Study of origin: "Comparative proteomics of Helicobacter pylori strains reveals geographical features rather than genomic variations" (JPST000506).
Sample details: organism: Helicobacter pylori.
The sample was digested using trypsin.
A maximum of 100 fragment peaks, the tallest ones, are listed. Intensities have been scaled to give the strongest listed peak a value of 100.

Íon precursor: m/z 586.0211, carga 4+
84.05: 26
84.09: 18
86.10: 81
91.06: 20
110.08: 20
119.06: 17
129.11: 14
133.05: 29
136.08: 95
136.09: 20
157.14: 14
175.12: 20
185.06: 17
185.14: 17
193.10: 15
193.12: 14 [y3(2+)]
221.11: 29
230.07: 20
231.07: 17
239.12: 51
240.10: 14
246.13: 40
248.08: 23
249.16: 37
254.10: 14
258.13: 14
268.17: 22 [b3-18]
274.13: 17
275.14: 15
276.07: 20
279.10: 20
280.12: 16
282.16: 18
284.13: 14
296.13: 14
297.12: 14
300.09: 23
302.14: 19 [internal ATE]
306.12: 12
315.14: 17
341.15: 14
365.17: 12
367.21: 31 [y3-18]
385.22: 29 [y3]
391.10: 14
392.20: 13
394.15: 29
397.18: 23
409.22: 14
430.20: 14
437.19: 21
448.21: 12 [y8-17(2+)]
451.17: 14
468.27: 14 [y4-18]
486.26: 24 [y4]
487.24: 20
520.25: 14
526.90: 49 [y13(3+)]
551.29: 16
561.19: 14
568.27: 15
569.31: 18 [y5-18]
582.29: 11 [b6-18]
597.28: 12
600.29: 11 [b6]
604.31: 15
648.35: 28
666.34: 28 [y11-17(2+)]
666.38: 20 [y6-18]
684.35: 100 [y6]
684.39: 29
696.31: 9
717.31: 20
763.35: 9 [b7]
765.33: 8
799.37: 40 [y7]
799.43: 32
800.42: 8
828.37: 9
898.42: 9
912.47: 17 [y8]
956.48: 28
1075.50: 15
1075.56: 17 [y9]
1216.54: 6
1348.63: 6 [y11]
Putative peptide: IATEQGYDDC(+57.02)IYLDPTTHTK
Chance of being right: 0.90
Theoretical neutral mass: 2340.0580 Da | Mass error: -1.2 ppm | Explained intensity: 27% | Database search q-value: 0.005 | Protein: Branched-chain-amino-acid aminotransferase (ilvE, Q9ZJF1) | Species: Helicobacter pylori | Precursor neutral mass: 2340.055 Da